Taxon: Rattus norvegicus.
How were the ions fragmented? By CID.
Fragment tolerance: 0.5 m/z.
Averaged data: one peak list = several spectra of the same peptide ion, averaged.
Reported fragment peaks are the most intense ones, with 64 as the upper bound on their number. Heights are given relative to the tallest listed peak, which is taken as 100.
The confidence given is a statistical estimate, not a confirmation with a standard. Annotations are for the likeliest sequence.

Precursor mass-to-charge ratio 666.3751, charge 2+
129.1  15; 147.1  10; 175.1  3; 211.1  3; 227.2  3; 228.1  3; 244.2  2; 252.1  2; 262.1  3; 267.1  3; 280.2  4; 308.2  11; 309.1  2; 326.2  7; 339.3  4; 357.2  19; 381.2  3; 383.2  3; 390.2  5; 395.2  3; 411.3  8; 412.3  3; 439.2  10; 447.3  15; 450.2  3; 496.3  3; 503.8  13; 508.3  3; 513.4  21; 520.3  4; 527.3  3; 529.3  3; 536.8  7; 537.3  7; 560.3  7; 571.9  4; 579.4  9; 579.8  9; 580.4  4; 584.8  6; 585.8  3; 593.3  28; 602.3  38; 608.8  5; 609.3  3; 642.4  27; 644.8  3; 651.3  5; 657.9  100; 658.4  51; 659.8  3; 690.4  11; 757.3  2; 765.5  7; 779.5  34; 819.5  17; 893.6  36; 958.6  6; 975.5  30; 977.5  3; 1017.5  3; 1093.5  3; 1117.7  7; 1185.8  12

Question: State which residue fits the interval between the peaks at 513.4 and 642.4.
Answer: The match is glutamate (E): gap 129.0, residue mass 129.0.

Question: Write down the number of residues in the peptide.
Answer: 11 residues.

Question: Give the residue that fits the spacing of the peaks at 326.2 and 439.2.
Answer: For a gap of 113.0, the match is leucine or isoleucine (L/I), with residue mass 113.1.

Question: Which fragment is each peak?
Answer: 147.1 y1, 357.2 y3, 513.4 y4, 642.4 y5, 779.5 y6, 390.2 y6²⁺, 893.6 y7, 447.3 y7²⁺, 503.8 y8²⁺, 560.3 y9²⁺, 326.2 b3, 439.2 b4, 690.4 b6, 819.5 b7, 975.5 b8, 1185.8 b10, 593.3 b10²⁺, 129.1 y1-H2O, 339.3 y3-H2O, 496.3 y4-NH3, 308.2 b3-H2O, 411.3 a4

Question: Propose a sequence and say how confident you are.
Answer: Q(pyro)TLLNHERPIK
Assignment confidence: 0.99

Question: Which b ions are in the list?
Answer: b3, b4, b6, b7, b8 and b10.

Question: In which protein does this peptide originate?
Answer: Fibrinogen beta chain (Fgb, P14480), residues 102 to 112.

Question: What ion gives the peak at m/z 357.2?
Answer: The ion at m/z 357.2 is y3, corresponding to the last 3 residues (PIK), charge 1+.

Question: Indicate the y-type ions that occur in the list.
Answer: y1, y3, y4, y5, y6, y7, y8 and y9.